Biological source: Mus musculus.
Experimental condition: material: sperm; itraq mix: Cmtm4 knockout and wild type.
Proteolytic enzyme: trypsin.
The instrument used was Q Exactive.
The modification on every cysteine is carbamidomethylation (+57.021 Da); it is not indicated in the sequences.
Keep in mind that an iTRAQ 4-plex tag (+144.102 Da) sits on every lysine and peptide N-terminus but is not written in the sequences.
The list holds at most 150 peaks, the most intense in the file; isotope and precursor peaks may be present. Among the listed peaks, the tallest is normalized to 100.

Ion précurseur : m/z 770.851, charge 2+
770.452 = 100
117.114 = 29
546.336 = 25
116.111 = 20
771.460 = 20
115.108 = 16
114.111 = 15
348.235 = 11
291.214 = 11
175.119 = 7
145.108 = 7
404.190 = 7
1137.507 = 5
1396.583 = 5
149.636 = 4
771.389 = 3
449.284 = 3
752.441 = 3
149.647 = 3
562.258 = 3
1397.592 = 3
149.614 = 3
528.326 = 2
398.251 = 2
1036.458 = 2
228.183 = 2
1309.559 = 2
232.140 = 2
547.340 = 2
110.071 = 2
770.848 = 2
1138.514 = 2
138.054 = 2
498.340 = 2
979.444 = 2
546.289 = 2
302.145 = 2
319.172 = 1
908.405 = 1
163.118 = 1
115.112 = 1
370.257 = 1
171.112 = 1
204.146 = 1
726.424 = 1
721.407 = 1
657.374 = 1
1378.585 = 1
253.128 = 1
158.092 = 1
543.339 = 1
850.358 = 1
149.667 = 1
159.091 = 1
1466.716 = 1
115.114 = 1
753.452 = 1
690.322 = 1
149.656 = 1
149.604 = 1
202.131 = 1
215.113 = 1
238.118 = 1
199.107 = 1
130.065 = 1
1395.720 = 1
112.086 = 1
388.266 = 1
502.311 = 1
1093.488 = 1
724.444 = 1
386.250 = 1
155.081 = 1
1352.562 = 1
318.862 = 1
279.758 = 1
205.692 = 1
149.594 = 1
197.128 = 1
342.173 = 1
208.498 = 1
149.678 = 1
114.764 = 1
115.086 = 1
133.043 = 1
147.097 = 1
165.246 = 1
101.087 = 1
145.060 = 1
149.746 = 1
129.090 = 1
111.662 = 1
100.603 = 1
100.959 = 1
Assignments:
y1 +R	175.119
y3 +SG	319.172
y8	908.405
y9 +A	979.444
y10 +G	1036.458
y11 +T	1137.507
b1 +S	232.140
b3 +GD	404.190
b5 +TG	562.258
b7 +AG	690.322
b8 +C	850.358
b12	1309.559
y1-NH3	158.092
y2-NH3	215.113
y3-NH3	302.145
a1	204.146
precursor^2	770.848
R-NH3 immonium	112.086
C(cam) immonium	133.043
W immonium	159.091
intact tag	145.108
reporter ion	114.111
reporter ion	115.108
reporter ion	115.112
reporter ion	115.114
reporter ion	116.111
reporter ion	117.114
y11 M+1	1138.514
Rank 1: SGDTGAGCWSVSGR
Assignment confidence: almost certain, 99%
Also possible: none
Molecular formula: C59[13C]3H97N20[15N]O23S | Matched intensity: 35% | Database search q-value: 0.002 | Peptide ends: one end was not made by the enzyme